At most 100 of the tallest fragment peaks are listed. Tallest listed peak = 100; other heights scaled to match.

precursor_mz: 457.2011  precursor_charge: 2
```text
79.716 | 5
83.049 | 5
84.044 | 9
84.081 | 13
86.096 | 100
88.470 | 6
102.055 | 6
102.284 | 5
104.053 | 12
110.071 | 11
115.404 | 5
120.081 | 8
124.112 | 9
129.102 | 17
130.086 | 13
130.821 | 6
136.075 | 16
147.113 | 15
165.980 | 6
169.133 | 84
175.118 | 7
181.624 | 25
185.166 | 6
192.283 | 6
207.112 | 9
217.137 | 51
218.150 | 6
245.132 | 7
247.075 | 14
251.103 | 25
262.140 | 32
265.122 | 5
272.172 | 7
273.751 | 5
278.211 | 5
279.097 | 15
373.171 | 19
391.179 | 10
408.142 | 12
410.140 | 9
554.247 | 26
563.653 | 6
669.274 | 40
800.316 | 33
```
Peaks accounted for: 147.113 (y1), 262.140 (y2), 391.179 (y3), 554.247 (y4), 669.274 (y5), 800.316 (y6), 245.132 (b2), 129.102 (y1-H2O), 130.086 (y1-NH3), 373.171 (y3-H2O), 217.137 (a2), 247.075 (int(MD)), 251.103 (int(DY-CO)), 279.097 (int(DY)), 408.142 (int(DYE)), 410.140 (int(MDY)), 84.044 (E-H2O immonium), 84.081 (K-NH3 immonium), 86.096 (L/I immonium), 102.055 (E immonium), 104.053 (M immonium), 136.075 (Y immonium)
Assignment: LMDYEDK (confidence 99%)
Precursor error: -2.4 ppm | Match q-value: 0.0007 | Measured neutral mass: 912.388 Da | Specificity: one end was not made by the enzyme

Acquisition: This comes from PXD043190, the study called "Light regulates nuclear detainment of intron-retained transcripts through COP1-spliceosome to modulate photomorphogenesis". Organism(s): Arabidopsis thaliana. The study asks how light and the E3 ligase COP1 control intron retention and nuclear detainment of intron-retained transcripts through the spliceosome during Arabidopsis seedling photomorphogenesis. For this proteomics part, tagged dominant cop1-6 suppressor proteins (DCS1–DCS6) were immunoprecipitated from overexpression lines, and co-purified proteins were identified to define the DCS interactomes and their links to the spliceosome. Sample conditions: genotype: DCS2 overexpression (YFP tag); treatment: immunoprecipitation bait DCS2 (YFP tag). Protein digestion was performed with trypsin. Fragmentation by HCD; spectra measured on Orbitrap Fusion.